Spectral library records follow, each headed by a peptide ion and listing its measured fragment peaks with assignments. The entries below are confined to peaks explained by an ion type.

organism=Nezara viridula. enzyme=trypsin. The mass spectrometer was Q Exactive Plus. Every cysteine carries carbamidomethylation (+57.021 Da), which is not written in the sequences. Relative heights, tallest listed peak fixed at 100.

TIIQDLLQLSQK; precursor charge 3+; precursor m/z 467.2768
101.071   41 imm(Q), 187.144   100 a2, 215.140   23 b2, 242.149   15 internal IQ, 293.171   16 y5-H2O 2+
357.176   70 internal IQD, 362.202   59 y3, 475.286   61 y4, 571.306   52 b5, 585.332   21 y5-H2O
586.320   55 y5-NH3, 603.343   53 y5, 666.383   17 b6-H2O, 716.425   14 y6
ID confidence: 99%

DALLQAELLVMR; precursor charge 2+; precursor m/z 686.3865
175.118   14 y1, 187.071   50 b2, 300.155   100 b3, 306.159   15 y2, 518.304   14 y4
631.393   18 y5, 760.433   37 y6, 831.469   69 y7, 959.529   95 y8, 1072.605   19 y9
ID confidence: 99%

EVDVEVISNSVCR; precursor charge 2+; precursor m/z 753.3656
175.119   9 y1, 187.107   16 internal SV, 201.123   38 a2, 211.107   18 b2-H2O, 215.102   12 internal VD
229.118   25 b2, 318.123   3 y2-NH3, 326.134   40 b3-H2O, 328.186   5 internal VEV, 335.149   12 y2
344.144   52 b3, 415.218   13 a4, 425.202   23 b4-H2O, 434.217   6 y3, 443.213   27 b4
521.249   11 y4, 544.261   4 a5, 554.245   20 b5-H2O, 572.255   27 b5, 635.292   21 y5
653.313   5 b6-H2O, 671.324   14 b6, 705.298   5 y6-NH3, 722.324   91 y6, 818.383   6 y7-NH3
835.407   100 y7, 917.450   4 y8-NH3, 934.475   69 y8, 1045.501   5 y9-H2O, 1063.518   79 y9
1162.585   15 y10, 1277.614   31 y11
ID confidence: 99%

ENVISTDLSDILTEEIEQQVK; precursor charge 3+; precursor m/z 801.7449
201.124   7 internal IS, 203.101   12 internal TE-CO, 226.083   30 b2-H2O, 229.118   7 internal DL, 231.098   15 internal TE
244.093   68 b2, 246.181   20 y2, 304.114   7 internal STD, 325.150   52 b3-H2O, 343.160   76 b3
356.231   8 y3-H2O, 357.214   15 y3-NH3, 360.140   9 internal TEE, 374.240   26 y3, 438.236   25 b4-H2O
456.247   25 b4, 485.273   23 y4-NH3, 502.299   23 y4, 543.275   7 b5, 631.341   75 y5
744.426   59 y6, 759.354   21 b7, 855.446   9 y7-H2O, 872.438   15 b8, 873.460   53 y7
1002.509   54 y8, 1074.496   43 b10, 1086.546   7 y9-NH3, 1103.555   100 y9, 1187.582   8 b11
1198.634   15 y10-H2O, 1216.631   44 y10, 1531.776   9 y13
ID confidence: 99%

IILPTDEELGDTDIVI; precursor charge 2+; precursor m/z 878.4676
199.180   48 a2, 217.081   11 internal TD, 227.175   100 b2, 231.170   89 y2, 340.259   37 b3
389.129   29 internal GDTD, 572.219   17 internal PTDEE, 685.299   52 internal PTDEEL, 911.465   59 b8, 1024.552   42 b9
1081.579   13 b10, 1196.592   17 b11, 1412.672   91 b13, 1525.755   12 b14
ID confidence: 99%